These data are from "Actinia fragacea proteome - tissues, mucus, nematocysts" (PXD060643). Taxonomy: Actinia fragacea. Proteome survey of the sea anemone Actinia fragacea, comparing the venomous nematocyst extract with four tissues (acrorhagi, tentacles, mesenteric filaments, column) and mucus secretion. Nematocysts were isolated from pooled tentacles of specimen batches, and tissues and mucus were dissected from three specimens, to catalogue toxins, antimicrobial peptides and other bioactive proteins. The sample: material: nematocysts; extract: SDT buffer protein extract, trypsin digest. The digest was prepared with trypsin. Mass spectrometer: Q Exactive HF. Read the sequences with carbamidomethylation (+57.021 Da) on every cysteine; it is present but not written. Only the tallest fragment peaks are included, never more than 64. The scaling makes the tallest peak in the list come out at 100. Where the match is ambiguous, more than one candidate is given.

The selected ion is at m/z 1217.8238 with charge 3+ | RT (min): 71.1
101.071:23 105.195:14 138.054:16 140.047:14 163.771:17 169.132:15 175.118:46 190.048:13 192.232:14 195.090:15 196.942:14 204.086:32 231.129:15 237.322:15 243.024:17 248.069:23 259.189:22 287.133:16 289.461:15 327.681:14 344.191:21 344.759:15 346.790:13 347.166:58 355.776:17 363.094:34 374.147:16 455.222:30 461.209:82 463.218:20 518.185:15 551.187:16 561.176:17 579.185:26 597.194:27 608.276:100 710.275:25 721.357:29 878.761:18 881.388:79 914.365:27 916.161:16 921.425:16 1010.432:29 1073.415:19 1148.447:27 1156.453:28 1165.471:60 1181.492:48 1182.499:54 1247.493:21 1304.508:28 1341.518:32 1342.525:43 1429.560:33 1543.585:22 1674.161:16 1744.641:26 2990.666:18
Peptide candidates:
  SCDSFIGFGTSYPASAQMNSNSCGN[Deamidated]ECIFNGDR (confidence 0.70)
  SCDSFIGFGTSYPASAQMNSN[Deamidated]SCGNECIFNGDR (confidence 0.20)
Protein: Uncharacterized skeletal organic matrix protein 5-like (LOC116303606, A0A6P8IS24); Measured neutral mass: 3650.450 Da
Fragment annotation, assuming the first:
ion	m/z
immonium Q	101.071
y1	175.118
b2	248.069
int SAQ	287.133
y3	347.166
b3	363.094
int QMN	374.147
int PASAQ	455.222
y4	461.209
int DSFI	463.218
b5-H2O	579.185
b5	597.194
y5	608.276
b6	710.275
y6	721.357
y7	881.388
b8	914.365
y8	1010.432
y21-H2O 2+	1156.453
y21 2+	1165.471
y10	1182.499
b12-H2O	1304.508
y11	1342.525
y12	1429.560
y13	1543.585
y15	1744.641